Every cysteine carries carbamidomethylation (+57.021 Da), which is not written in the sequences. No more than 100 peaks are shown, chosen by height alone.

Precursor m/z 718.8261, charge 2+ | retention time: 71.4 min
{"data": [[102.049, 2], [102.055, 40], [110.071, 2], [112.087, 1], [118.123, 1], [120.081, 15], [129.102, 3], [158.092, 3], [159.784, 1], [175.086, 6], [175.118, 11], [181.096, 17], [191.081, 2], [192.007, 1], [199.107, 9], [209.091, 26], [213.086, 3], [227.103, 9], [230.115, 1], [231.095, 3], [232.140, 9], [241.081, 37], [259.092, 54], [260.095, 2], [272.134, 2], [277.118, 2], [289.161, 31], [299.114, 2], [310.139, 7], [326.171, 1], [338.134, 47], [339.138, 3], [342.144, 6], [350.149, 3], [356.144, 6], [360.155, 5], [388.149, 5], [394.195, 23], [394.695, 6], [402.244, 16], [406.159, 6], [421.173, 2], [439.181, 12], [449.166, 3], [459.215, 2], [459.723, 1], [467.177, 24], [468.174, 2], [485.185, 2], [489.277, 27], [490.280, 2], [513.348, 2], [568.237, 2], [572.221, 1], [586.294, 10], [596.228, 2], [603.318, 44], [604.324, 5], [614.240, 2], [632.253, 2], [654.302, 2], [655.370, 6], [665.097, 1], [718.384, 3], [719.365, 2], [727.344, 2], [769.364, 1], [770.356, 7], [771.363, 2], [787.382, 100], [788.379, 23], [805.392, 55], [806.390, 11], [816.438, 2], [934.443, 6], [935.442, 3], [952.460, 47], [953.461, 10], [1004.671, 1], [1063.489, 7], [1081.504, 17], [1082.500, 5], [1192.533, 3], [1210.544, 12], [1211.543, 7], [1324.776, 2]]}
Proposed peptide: EPEEFW[Oxidation]NSLGGR
P(correct): 0.90
Could also be: none close
Precursor error: +0.6 ppm
Intensity explained: 87%
Protein match: Scinderin (Scin, Q60604)
Residues: 585-596
Species: Mus musculus
Order not fixed by the main ion series: none
Peaks accounted for:
a1	102.055
immonium R-NH3	112.087
immonium F	120.081
y1-NH3	158.092
y1	175.118
a2	199.107
b2-H2O	209.091
b2	227.103
int EE-CO	231.095
y2	232.140
int EE-H2O	241.081
int EE	259.092
int EE 13C	260.095
y3-NH3	272.134
int EF	277.118
y3	289.161
b3-H2O	338.134
b3-H2O 13C	339.138
int FW[Oxidation]	350.149
b3	356.144
int EEF-H2O	388.149
y7-H2O(2+)	394.195
y7-H2O(2+) 13C	394.695
y4	402.244
int EEF	406.159
b4-H2O	467.177
b4	485.185
y5	489.277
y5 13C	490.280
y6-NH3	586.294
y6	603.318
y6 13C	604.324
b5-H2O	614.240
b5	632.253
y11(2+)	654.302
y7-H2O	787.382
y7-H2O 13C	788.379
y7	805.392
y7 13C	806.390
y8-H2O	934.443
y8-H2O 13C	935.442
y8	952.460
y8 13C	953.461
y9-H2O	1063.489
y9	1081.504
y9 13C	1082.500
y10-H2O	1192.533
y10	1210.544
y10 13C	1211.543

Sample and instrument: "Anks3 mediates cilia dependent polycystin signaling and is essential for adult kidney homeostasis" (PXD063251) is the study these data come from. Sample organism: Mus musculus. Protein cleavage by trypsin. For these measurements the instrument was Q Exactive Plus.